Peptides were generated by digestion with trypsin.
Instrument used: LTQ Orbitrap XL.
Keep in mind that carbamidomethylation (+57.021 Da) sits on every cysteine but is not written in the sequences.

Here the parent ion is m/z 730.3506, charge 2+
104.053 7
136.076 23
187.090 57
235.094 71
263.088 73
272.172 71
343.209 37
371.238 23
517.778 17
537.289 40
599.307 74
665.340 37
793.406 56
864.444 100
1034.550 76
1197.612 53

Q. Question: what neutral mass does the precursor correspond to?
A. It is 1458.687 Da, since (m/z − 1.00728) × 2 gives that value.

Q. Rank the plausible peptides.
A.
* MMYGLAQQGHAPR (almost certain)

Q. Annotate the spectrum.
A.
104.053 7 immonium M
136.076 23 immonium Y
187.090 57 ?
235.094 71 a2+
263.088 73 b2+
272.172 71 y2+
343.209 37 y3+
371.238 23 ?
517.778 17 y10++
537.289 40 y5+
599.307 74 y11++
665.340 37 ?
793.406 56 y7+
864.444 100 y8+
1034.550 76 y10+
1197.612 53 y11+

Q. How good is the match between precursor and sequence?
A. Computed m/z 730.3503, giving +0.4 ppm error.

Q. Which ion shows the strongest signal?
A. You are looking at y8+ at m/z 864.444, which corresponds to the last 8 residues (AQQGHAPR), charge 1+.

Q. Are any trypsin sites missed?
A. Zero.